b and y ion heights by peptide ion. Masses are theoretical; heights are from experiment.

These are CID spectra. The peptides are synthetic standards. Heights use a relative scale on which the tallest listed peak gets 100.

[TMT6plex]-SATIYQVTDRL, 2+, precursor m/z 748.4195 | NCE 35
288.203 70 y2
317.202 22 b1
388.239 23 b2
403.230 4 y3
489.287 47 b3
504.278 12 y4
554.803 2 y9++
590.322 2 y10++
602.371 56 b4
603.346 52 y5
682.872 10 b10++
731.405 22 y6
765.434 24 b5
893.493 42 b6
894.468 100 y7
992.561 25 b7
1007.552 10 y8
1093.609 6 b8
1108.600 11 y9
1179.637 8 y10
1208.636 28 b9

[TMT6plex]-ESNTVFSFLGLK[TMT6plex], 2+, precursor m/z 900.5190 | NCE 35
359.213 19 b1
376.276 100 y1
446.245 8 b2
447.287 3 y6++
489.360 43 y2
520.821 2 y7++
546.381 63 y3
560.288 19 b3
570.355 3 y8++
620.879 35 y9++
659.465 36 y4
661.335 41 b4
677.900 2 y10++
721.416 1 y11++
760.404 65 b5
806.534 27 y5
893.566 31 y6
907.472 17 b6
994.504 18 b7
1040.634 70 y7
1139.703 21 y8
1141.573 19 b8
1240.750 14 y9
1254.657 31 b9
1311.678 21 b10
1354.793 9 y10
1424.762 31 b11
1441.825 23 y11

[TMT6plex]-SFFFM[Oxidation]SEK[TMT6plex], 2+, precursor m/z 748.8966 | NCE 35
317.202 42 b1
376.276 88 y1
443.731 1 y5++
464.271 71 b2
505.318 30 y2
517.265 2 y6++
590.799 2 y7++
592.350 63 y3
611.339 100 b3
739.386 27 y4
758.407 77 b4
886.454 47 y5
905.443 25 b5
992.475 8 b6
1033.523 38 y6
1121.517 40 b7
1180.591 28 y7

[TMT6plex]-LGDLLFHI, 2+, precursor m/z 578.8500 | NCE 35
269.161 21 y2
343.254 1 b1
416.229 9 y3
513.303 100 b7++
515.303 21 b3
529.313 2 y4
628.387 6 b4
642.397 12 y5
741.471 30 b5
888.539 89 b6

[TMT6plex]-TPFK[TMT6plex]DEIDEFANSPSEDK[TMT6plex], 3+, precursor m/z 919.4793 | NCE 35
331.218 8 b1
376.276 24 y1
402.719 5 y5++
428.271 2 b2
446.235 3 y6++
466.802 3 b4++
491.303 7 y2
503.256 2 y7++
524.316 35 b5++
575.339 3 b3
588.837 13 b6++
612.309 2 y9++
620.345 5 y3
645.379 11 b7++
702.892 100 b8++
707.377 7 y4
734.344 2 y11++
767.414 45 b9++
790.886 3 y12++
804.430 75 y5
840.948 56 b10++
855.407 28 y13++
876.466 58 b11++
891.462 35 y6
932.597 4 b4
933.488 38 b12++
977.004 52 b13++
1005.505 25 y7
1025.530 2 b14++
1047.624 5 b5
1069.046 3 b15++
1076.542 20 y8
1091.549 2 y15++
1133.568 7 b16++
1165.084 1 y16++
1176.667 4 b6
1191.081 30 b17++
1213.610 33 y17++
1223.611 9 y9
1289.751 3 b7
1352.653 16 y10
1404.777 3 b8
1467.680 3 y11
1533.820 4 b9
1580.764 2 y12
1680.889 6 b10
1709.807 3 y13
1751.926 2 b11

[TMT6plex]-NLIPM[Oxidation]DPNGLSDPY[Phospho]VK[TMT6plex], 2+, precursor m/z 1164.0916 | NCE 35
344.213 3 b1
376.276 6 y1
457.297 13 b2
475.344 2 y2
570.381 45 b3
718.374 2 y3
814.469 6 b5
815.427 100 y4
879.405 3 y13++
929.496 59 b6
930.453 19 y5
935.947 1 y14++
1017.486 7 y6
1130.570 2 y7
1140.592 2 b8
1187.591 3 y8
1301.634 4 y9
1310.698 5 b10
1397.730 5 b11
1398.687 61 y10
1512.757 46 b12
1513.714 24 y11
1660.749 5 y12
1757.802 26 y13
1870.886 1 y14
1951.907 3 b15

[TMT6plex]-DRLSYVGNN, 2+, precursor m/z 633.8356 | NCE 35
247.104 6 y2
304.125 6 y3
345.197 43 b1
351.211 4 b4++
403.194 10 y4
432.742 24 b5++
461.741 8 y8++
482.277 35 b6++
501.298 27 b2
510.787 39 b7++
566.257 12 y5
567.809 100 b8++
614.382 18 b3
653.289 2 y6
701.414 8 b4
766.373 4 y7
864.478 14 b5
922.474 35 y8
963.546 31 b6
1020.568 14 b7
1134.610 4 b8